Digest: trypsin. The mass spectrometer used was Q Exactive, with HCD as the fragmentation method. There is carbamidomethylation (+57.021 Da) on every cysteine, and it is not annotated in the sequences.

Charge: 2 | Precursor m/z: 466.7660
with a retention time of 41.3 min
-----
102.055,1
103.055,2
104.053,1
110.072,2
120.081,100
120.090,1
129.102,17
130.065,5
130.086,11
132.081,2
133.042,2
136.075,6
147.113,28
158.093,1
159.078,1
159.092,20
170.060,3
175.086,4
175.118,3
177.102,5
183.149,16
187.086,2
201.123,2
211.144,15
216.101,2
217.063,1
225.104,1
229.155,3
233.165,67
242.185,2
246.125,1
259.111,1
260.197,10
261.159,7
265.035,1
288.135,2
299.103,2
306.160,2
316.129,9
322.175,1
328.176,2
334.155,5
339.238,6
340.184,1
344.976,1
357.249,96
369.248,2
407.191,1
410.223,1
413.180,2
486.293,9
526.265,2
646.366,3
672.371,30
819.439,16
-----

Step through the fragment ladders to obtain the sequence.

The precursor appears at m/z 466.7660 with charge 2+; its neutral mass is 931.517 Da.

Beginning at water plus a proton (19.018), read the y ions from the C-terminus:
y1 147.113: +128.095 = K
y2 260.197: +113.084 = L/I
y3 357.249: +97.052 = P
y4 486.293: +129.044 = E
y5 672.371: +186.078 = W
y6 819.439: +147.068 = F
Gap between the last y ion and the whole peptide (MH+): 113.09 = L/I

The match is LFWEPLK (calculated mass 931.517 Da). Caveat: nothing in these steps tells L from I.

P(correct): 0.99
Ions assigned: 102.055 [imm(E)]; 120.081 [imm(F)]; 129.102 [y1-H2O]; 130.086 [y1-NH3]; 147.113 [y1]; 159.092 [imm(W)]; 183.149 [internal PL-CO]; 211.144 [internal PL]; 233.165 [a2]; 242.185 [y2-H2O]; 260.197 [y2]; 261.159 [b2]; 288.135 [internal WE-CO]; 306.160 [internal FW-CO]; 316.129 [internal WE]; 322.175 [internal EPL-H2O]; 328.176 [y5-NH3 2+]; 334.155 [internal FW]; 339.238 [y3-H2O]; 340.184 [internal EPL]; 357.249 [y3]; 410.223 [y6 2+]; 413.180 [internal WEP]; 486.293 [y4]; 526.265 [internal WEPL]; 672.371 [y5]; 819.439 [y6]